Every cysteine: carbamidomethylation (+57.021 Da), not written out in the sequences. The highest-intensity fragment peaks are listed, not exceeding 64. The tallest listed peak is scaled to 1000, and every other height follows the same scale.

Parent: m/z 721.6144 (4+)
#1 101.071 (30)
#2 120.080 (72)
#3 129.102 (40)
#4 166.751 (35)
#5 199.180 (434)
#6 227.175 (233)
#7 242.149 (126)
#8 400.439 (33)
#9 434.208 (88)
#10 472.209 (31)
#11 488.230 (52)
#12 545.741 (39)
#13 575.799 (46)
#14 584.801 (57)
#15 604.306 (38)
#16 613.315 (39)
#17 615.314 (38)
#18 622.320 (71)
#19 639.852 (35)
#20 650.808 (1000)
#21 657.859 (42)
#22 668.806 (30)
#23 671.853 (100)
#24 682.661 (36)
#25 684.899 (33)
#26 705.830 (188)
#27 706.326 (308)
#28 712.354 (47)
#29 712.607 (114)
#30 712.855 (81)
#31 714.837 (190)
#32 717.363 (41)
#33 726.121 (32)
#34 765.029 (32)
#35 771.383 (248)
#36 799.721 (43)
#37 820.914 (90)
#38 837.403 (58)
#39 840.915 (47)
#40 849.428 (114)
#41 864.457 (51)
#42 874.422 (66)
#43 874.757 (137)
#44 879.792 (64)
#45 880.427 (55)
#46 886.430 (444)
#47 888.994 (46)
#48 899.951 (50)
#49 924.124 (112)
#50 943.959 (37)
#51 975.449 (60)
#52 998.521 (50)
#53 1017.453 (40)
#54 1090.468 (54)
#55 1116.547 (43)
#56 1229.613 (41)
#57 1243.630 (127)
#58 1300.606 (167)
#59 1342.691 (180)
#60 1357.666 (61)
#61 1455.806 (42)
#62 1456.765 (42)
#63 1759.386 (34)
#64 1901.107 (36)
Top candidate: LLFLTHGESSTGVLQPLDGFGELCHR (firm, 99%)
Chemical formula: C128H199N35O39S
Monoisotopic mass: 2882.4385 Da
Precursor error: -3.5 ppm
Intensity explained: 77%
Protein's organism: Homo sapiens
Order not fixed by the main ion series: T5-S9, P16-L17, G19-L23, C24-R26
Ions assigned:
650.808	y11^2
886.430	y24^3
199.180	a2
706.326	y12-NH3^2
771.383	y13^2
227.175	b2
714.837	y12^2
705.830	y12-H2O^2
1342.691	b13
1300.606	y11
1243.630	b12
242.149	internal LQ
849.428	y15^2
924.124	y25^3
671.853	b13^2
820.914	y14^2
434.208	y11^3
120.080	immonium F
622.320	b12^2
975.449	y8
837.403	y23^3
584.801	b11-H2O^2
1090.468	y9
488.230	y8^2
899.951	y16^2
998.521	b9
840.915	y15-NH3^2
799.721	y22^3
717.363	prec-NH3^4
613.315	b12-H2O^2
545.741	y9^2
472.209	y3
101.071	immonium Q

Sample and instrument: Sample: Homo sapiens. Sample details: clinical group: histologically normal; time: adult; material: liver; extract: SDS-PAGE gel protein fractionation; method: gel fractionation, LTQ Orbitrap Velos; fraction: 01. Fragmented using HCD.